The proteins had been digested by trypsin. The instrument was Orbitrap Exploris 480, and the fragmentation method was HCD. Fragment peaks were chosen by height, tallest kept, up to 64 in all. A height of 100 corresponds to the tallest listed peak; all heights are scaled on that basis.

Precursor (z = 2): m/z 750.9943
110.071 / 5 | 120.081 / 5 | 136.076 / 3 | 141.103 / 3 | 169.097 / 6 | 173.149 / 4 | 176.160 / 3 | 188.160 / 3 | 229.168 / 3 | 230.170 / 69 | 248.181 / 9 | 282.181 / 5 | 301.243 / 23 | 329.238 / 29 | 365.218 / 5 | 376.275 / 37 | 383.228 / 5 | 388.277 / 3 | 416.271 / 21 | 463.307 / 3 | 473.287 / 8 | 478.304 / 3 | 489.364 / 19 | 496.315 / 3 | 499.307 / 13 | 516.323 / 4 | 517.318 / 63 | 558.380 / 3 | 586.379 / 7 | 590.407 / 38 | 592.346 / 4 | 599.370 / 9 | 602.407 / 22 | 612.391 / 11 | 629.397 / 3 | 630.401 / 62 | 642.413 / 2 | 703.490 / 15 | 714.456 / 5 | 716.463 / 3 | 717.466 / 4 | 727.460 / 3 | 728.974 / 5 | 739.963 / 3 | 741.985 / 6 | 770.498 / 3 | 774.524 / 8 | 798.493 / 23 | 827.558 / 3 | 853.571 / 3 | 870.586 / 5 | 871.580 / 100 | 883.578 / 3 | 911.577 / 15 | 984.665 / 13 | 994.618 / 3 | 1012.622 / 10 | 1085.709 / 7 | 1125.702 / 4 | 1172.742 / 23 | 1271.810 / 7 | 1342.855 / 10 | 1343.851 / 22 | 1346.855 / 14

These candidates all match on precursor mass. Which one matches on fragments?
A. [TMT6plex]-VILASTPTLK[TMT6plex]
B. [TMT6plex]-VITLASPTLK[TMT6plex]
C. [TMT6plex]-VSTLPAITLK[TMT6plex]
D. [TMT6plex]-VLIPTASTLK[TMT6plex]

C

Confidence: very high
What each peak is:
- 141.10: internal PA-CO
- 169.10: internal PA
- 230.17: cleaved tag
- 282.18: internal LPA
- 301.24: a1
- 329.24: b1
- 376.28: y1
- 383.23: internal TLPA
- 388.28: a2
- 416.27: b2
- 489.36: y2
- 496.32: internal PAITL
- 499.31: b3-H2O
- 517.32: b3
- 590.41: y3
- 602.41: a4
- 612.39: b4-H2O
- 630.40: b4
- 703.49: y4
- 727.46: b5
- 741.99: precursor-H2O++
- 770.50: a6
- 774.52: y5
- 798.49: b6
- 853.57: y6-H2O
- 871.58: y6
- 883.58: a7
- 911.58: b7
- 984.67: y7
- 994.62: b8-H2O
- 1012.62: b8
- 1085.71: y8
- 1125.70: b9
- 1172.74: y9